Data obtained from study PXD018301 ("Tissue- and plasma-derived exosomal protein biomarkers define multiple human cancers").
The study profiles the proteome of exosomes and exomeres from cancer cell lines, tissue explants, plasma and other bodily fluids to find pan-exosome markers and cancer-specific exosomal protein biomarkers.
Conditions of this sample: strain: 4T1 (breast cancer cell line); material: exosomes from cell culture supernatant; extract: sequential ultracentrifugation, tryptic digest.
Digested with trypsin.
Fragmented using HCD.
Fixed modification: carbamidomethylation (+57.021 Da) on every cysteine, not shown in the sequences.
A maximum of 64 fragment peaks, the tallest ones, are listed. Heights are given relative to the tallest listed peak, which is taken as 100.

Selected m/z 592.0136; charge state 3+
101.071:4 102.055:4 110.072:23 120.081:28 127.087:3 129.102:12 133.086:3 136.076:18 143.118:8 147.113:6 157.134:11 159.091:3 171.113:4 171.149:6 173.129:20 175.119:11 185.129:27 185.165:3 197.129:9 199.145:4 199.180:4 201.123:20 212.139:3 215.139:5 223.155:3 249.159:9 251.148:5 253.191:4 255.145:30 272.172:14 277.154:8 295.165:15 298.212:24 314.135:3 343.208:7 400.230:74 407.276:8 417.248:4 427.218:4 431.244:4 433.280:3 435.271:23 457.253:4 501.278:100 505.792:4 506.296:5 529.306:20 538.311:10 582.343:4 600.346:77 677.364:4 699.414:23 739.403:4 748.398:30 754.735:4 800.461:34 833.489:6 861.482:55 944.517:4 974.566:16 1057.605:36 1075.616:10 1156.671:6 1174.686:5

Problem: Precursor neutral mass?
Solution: Computed: 1773.019 Da. Method: (m/z − 1.00728) × 3.

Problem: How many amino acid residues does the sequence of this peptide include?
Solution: 17 residues.

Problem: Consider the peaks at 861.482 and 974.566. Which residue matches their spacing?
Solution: The gap equals 113.084 and corresponds to leucine or isoleucine (L/I), which has a residue mass of 113.084.

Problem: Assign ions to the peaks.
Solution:
110.072 → immonium H
157.134 → a2
171.149 → internal-VV-CO
173.129 → internal-TV-CO
175.119 → y1
185.129 → b2
197.129 → internal-IT-H2O
199.145 → internal-VV
201.123 → internal-TV
215.139 → internal-IT
223.155 → internal-LH-CO
251.148 → internal-LH
255.145 → y2-NH3
272.172 → y2
298.212 → b3
314.135 → internal-PTD
343.208 → y3
400.230 → y4
407.276 → a4
427.218 → internal-PTDI
431.244 → b8 2+
435.271 → b4
501.278 → y5
529.306 → b10-H2O 2+
538.311 → b10 2+
600.346 → y6
699.414 → y7
748.398 → b7
800.461 → y8
833.489 → a8
861.482 → b8
974.566 → b9
1057.605 → b10-H2O
1075.616 → b10
1156.671 → b11-H2O
1174.686 → b11

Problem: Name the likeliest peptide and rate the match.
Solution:
  AILHPTDIITVVTGAPR (99%)

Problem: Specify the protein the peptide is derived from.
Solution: Integrin alpha-3 (Itga3, Q62470, Mus musculus), residues 259 to 275.